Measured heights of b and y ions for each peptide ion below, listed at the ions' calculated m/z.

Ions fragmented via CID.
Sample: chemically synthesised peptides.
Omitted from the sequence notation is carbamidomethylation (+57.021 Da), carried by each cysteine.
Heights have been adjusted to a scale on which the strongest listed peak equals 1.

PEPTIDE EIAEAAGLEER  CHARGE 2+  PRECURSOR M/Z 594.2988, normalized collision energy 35
#1 175.119(0.05) y1
#2 243.134(0.06) b2
#3 304.162(0.14) y2
#4 314.171(0.05) b3
#5 337.677(0.03) y6 2+
#6 373.196(0.04) y7 2+
#7 433.204(0.42) y3
#8 437.717(0.04) y8 2+
#9 443.214(0.11) b4
#10 473.235(0.21) y9 2+
#11 514.251(0.12) b5
#12 529.777(0.07) y10 2+
#13 546.288(0.17) y4
#14 585.288(0.29) b6
#15 603.310(1.00) y5
#16 642.309(0.07) b7
#17 674.347(0.69) y6
#18 745.384(0.69) y7
#19 755.393(0.12) b8
#20 874.427(0.19) y8
#21 884.436(0.07) b9
#22 945.464(0.35) y9
#23 1013.479(0.06) b10

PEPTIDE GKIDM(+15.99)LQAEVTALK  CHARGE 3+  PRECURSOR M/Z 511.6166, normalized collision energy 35
#1 186.124(0.16) b2
#2 260.197(0.04) y2
#3 266.179(0.03) y5 2+
#4 281.139(0.02) b5 2+
#5 299.208(0.02) b3
#6 331.234(0.13) y3
#7 337.681(0.09) b6 2+
#8 366.219(0.20) y7 2+
#9 401.710(0.72) b7 2+
#10 414.235(0.05) b4
#11 430.248(0.10) y8 2+
#12 432.282(0.29) y4
#13 437.229(0.25) b8 2+
#14 486.790(0.18) y9 2+
#15 501.750(0.31) b9 2+
#16 531.350(0.42) y5
#17 551.284(0.19) b10 2+
#18 560.308(0.03) y10 2+
#19 561.270(0.15) b5
#20 601.808(0.06) b11 2+
#21 617.821(0.07) y11 2+
#22 637.326(0.06) b12 2+
#23 660.393(0.52) y6
#24 674.354(0.34) b6
#25 693.869(0.13) b13 2+
#26 731.430(1.00) y7
#27 738.411(0.02) y13 2+
#28 802.413(0.16) b7
#29 859.488(0.07) y8
#30 873.450(0.06) b8
#31 1002.492(0.02) b9

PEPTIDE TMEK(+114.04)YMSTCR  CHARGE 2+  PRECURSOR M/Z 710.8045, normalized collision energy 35
#1 233.095(0.03) b2
#2 335.150(0.15) y2
#3 362.138(0.06) b3
#4 436.197(0.28) y3
#5 493.210(0.01) b7 2+
#6 523.229(0.97) y4
#7 530.239(0.19) y7 2+
#8 594.760(0.36) y8 2+
#9 604.276(0.33) b4
#10 623.749(0.03) b9 2+
#11 654.270(0.91) y5
#12 660.281(0.14) y9 2+
#13 767.339(0.29) b5
#14 817.333(1.00) y6
#15 898.380(0.43) b6
#16 985.412(0.14) b7
#17 1059.471(0.30) y7
#18 1086.459(0.07) b8
#19 1188.514(0.19) y8
#20 1246.490(0.07) b9

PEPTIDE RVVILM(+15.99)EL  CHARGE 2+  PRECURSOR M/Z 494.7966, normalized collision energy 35
#1 256.177(0.03) b2
#2 261.145(0.18) y2
#3 355.245(0.29) b3
#4 364.728(0.25) b6 2+
#5 408.180(0.45) y3
#6 429.249(1.00) b7 2+
#7 468.329(0.56) b4
#8 521.264(0.38) y4
#9 581.413(0.67) b5
#10 634.348(0.22) y5
#11 728.449(0.69) b6
#12 733.416(0.03) y6
#13 857.491(0.54) b7

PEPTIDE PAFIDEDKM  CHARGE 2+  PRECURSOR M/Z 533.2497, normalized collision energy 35
#1 169.097(0.18) b2
#2 278.153(0.09) y2
#3 316.166(0.45) b3
#4 393.180(0.18) y3
#5 429.250(0.18) b4
#6 449.205(0.18) y7 2+
#7 458.724(0.18) b8 2+
#8 484.723(0.09) y8 2+
#9 522.223(0.18) y4
#10 544.277(0.27) b5
#11 637.250(0.45) y5
#12 673.319(0.18) b6
#13 750.334(0.55) y6
#14 788.346(0.45) b7
#15 897.402(1.00) y7
#16 916.441(0.27) b8
#17 968.439(0.27) y8

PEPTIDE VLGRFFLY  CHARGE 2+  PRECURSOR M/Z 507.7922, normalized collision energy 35
#1 182.081(0.39) y1
#2 213.160(0.16) b2
#3 295.165(0.20) y2
#4 360.713(0.04) b6 2+
#5 417.255(0.38) b7 2+
#6 426.282(0.25) b4
#7 442.234(0.04) y3
#8 458.258(0.06) y7 2+
#9 573.351(0.04) b5
#10 589.302(0.02) y4
#11 720.419(0.32) b6
#12 802.425(0.74) y6
#13 833.503(1.00) b7
#14 915.509(0.05) y7